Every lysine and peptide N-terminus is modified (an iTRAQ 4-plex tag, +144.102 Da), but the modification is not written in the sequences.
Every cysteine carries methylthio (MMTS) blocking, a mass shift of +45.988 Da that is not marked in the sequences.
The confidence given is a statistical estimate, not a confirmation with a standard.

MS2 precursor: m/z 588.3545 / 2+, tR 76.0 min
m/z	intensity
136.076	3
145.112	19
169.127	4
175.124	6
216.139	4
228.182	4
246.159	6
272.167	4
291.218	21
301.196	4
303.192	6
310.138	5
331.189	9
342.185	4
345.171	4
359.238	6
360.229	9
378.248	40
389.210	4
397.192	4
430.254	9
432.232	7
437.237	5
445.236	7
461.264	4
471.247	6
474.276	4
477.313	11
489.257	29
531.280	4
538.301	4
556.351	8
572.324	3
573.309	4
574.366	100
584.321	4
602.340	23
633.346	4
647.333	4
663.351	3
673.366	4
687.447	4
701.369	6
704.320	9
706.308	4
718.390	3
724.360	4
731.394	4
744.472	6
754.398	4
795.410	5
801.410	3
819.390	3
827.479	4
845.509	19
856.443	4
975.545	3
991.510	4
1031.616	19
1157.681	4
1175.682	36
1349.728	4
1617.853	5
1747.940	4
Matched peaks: 291.218: y1+ +K, 378.248: y2+ +S, 477.313: y3+ +V, 574.366: y4+ +P, 687.447: y5+ +I, 744.472: y6+ +G, 845.509: y7+ +T, 331.189: b1+ +W, 432.232: b2+ +T, 489.257: b3+ +G, 602.340: b4+ +I, 360.229: y2-H2O+, 556.351: y4-H2O+, 471.247: b3-H2O+, 584.321: b4-H2O+, 303.192: a1+, 461.264: a3+
Sequence: WTGIPVSK (99%)
Modified residues: only the fixed ones; Theoretical neutral mass: 1174.6954 Da; Mass error: -0.8 ppm; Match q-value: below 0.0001; Protein's organism: Acidithiobacillus ferrooxidans; Precursor neutral mass: 1174.694 Da

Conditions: Derived from Acidithiobacillus ferrooxidans ATCC 53993. The peptides result from digestion with trypsin. Instrument: TripleTOF 5600.